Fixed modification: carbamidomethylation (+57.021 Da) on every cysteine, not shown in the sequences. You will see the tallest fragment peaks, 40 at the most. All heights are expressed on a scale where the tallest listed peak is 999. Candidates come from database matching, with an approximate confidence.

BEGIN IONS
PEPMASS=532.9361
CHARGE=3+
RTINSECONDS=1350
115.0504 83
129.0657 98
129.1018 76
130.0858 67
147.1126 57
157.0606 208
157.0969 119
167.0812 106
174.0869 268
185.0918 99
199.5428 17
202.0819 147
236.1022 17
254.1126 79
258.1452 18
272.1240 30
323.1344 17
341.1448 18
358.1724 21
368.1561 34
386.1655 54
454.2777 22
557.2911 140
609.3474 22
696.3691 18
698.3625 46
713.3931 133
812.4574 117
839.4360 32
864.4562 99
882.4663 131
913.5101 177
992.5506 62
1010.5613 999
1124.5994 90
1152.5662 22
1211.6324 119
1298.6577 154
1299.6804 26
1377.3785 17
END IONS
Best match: NSPSSNPTVRPPSEK, near certain
Modifications: none | Formula: C66H109N21O25 | Calculated mass: 1595.7903 Da | Mass error: -2.4 ppm | Species: Schistosoma mansoni | Order not fixed by the main ion series: N1-S2, P11-E14
Fragment annotation: 147.11 = y1; 557.29 = y5; 713.39 = y6; 812.46 = y7; 913.51 = y8; 1010.56 = y9; 1124.60 = y10; 1211.63 = y11; 1298.66 = y12; 698.36 = y13++; 202.08 = b2; 386.17 = b4; 129.10 = y1-H2O; 130.09 = y1-NH3; 258.15 = y2-H2O; 696.37 = y6-NH3; 992.55 = y9-H2O; 368.16 = b4-H2O; 174.09 = a2; 358.17 = a4; 157.10 = int(SP-CO); 167.08 = int(SP-H2O); 185.09 = int(SP); 254.11 = int(SPS-H2O); 272.12 = int(SPS); 454.28 = int(PTVR)

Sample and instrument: In terms of species, the sample is from Schistosoma mansoni. The protease here was trypsin. The mass spectrometer used for acquisition was Q Exactive HF.